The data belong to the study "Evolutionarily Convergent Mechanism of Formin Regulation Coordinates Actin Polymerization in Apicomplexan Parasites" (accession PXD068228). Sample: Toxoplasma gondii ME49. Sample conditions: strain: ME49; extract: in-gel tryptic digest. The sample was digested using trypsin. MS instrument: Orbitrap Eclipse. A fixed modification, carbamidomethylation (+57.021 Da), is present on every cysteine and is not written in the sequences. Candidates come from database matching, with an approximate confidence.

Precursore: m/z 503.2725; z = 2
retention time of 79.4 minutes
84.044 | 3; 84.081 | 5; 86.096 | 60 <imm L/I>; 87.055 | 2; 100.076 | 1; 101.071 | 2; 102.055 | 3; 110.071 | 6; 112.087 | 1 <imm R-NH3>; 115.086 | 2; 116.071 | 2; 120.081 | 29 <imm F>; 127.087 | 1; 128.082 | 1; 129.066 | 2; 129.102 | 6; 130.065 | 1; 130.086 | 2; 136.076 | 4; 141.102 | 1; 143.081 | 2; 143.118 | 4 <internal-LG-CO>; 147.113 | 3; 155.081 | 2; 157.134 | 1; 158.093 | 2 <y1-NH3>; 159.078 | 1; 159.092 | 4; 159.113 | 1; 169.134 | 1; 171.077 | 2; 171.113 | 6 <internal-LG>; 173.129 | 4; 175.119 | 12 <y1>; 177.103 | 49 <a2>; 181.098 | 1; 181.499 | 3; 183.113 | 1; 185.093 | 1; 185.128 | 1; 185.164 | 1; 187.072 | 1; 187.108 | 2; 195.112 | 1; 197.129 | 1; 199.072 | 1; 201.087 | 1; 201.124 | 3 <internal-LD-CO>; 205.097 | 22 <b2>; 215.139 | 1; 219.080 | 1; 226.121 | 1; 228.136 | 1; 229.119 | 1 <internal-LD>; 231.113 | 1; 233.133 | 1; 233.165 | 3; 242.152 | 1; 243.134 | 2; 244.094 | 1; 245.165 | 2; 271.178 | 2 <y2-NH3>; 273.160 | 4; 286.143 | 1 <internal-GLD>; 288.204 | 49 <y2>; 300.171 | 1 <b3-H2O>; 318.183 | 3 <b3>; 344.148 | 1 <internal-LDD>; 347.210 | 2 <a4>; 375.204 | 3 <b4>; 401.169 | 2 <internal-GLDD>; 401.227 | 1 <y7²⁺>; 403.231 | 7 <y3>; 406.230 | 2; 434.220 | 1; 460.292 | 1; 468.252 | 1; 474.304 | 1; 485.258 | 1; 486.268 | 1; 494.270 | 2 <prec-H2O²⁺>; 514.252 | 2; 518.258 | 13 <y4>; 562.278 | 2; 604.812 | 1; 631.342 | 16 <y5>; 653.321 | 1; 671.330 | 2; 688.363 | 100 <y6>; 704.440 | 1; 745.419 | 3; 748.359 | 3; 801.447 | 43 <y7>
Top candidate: GFLGLDDIR
Estimated confidence: confident, 99%
Competing matches: -
Mods: none | Formula: C45H72N12O14 | Calculated mass: 1004.5291 Da | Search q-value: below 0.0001 | Source protein: S1/P1 nuclease (TGME49_285180, A0A125YR52) | Taxon: Toxoplasma gondii | Neutral mass: 1004.530 Da | Order not shown by the fragments: G1-F2